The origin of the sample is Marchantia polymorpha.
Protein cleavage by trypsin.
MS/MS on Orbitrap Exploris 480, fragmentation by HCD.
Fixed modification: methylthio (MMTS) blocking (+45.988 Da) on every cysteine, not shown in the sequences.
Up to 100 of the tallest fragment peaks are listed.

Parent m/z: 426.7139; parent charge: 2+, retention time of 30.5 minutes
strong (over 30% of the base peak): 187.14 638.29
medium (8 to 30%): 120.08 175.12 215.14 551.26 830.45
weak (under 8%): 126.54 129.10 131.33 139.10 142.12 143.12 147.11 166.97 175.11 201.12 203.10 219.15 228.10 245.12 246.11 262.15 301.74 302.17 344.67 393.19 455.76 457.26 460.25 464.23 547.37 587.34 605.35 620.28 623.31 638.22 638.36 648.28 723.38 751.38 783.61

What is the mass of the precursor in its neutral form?
851.413 Da = 2 × (m/z − 1.00728).

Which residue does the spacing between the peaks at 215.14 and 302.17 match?
The separation is 87.03, consistent with serine (S) at residue mass 87.03.

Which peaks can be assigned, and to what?
175.12 (y1 +R), 262.15 (y2 +S), 393.19 (y3 +M), 464.23 (y4 +A), 551.26 (y5 +S), 638.29 (y6 +S), 751.38 (y7 +L), 215.14 (b2 +TL), 302.17 (b3 +S), 245.12 (y2-NH3), 620.28 (y6-H2O), 187.14 (a2), 201.12 (internal LS), 228.10 (internal SSA-H2O), 246.11 (internal SSA)

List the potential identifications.
TLSSAMSR (high)

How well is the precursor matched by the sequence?
Error -4.5 ppm vs. calculated m/z 426.7158.

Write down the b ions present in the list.
b2 and b3.

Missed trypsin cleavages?
None present.